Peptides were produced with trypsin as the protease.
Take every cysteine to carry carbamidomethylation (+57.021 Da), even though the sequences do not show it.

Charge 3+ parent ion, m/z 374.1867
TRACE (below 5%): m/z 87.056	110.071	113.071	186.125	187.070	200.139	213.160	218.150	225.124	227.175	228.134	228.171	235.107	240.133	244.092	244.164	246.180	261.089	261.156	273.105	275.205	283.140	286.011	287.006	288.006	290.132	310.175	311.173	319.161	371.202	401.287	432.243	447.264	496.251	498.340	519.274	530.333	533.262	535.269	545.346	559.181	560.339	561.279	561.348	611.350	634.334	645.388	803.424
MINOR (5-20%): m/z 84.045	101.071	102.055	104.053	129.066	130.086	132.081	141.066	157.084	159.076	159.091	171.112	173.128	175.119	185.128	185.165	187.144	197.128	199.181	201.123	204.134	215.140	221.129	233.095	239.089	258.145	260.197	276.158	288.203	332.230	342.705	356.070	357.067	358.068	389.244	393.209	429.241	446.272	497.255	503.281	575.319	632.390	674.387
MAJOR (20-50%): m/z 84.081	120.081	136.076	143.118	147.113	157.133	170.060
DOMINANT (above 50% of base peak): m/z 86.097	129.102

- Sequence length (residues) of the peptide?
  Length: 9 residues.

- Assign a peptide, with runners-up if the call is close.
  WMEEVNGKK [firm]

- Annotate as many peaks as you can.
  {"84.05": "imm. E-H2O", "84.08": "imm. K-NH3", "87.06": "imm. N", "102.06": "imm. E", "104.05": "imm. M", "129.10": "y(1)-H2O", "130.09": "y(1)-NH3", "147.11": "y(1)", "159.09": "imm. W", "275.21": "y(2)", "290.13": "a(2)", "332.23": "y(3)", "393.21": "y(7)-H2O++", "429.24": "y(4)-NH3", "446.27": "y(4)", "545.35": "y(5)", "674.39": "y(6)", "803.42": "y(7)"}

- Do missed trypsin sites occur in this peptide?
  1, after K8.